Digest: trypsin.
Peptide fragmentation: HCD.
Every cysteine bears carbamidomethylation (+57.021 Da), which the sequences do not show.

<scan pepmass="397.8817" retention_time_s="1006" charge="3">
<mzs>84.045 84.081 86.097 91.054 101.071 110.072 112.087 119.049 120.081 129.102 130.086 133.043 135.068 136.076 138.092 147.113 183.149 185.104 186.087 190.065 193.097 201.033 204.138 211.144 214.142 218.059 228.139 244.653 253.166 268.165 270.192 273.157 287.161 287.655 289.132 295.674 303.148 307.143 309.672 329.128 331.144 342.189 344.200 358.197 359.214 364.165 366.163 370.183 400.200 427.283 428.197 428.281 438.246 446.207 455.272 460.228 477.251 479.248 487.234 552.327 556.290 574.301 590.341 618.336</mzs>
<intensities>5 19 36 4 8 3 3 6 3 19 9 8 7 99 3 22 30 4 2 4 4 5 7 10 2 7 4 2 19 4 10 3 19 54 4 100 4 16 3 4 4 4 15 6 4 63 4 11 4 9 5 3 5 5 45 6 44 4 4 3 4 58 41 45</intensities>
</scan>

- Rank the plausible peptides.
  IRQGYPIGCK [99%]

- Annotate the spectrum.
  Y immonium at 136.08, y3 at 364.17, y5 at 574.30, y5++ at 287.66, b5 at 618.34, b4 at 455.27, y4 at 477.25, a5 at 590.34, L/I immonium at 86.10, internal PI-CO at 183.15, y1 at 147.11, y1-H2O at 129.10, K-NH3 immonium at 84.08, b2-NH3 at 253.17, y2 at 307.14, internal PI at 211.14, b2 at 270.19, y1-NH3 at 130.09, Q immonium at 101.07, C(cam) immonium at 133.04, internal GC at 218.06, b6++ at 358.20, Q-NH3 immonium at 84.05, internal PIGC at 428.20, b4-NH3 at 438.25, internal PIG at 268.17, y2-H2O at 289.13, internal RQG at 342.19, b4++ at 228.14, internal IGC at 331.14, internal GC-CO at 190.07, b5++ at 309.67, R-NH3 immonium at 112.09, internal QG at 186.09

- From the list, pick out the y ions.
  y1, y2, y3, y4 and y5.

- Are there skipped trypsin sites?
  Yes, 1: after R2.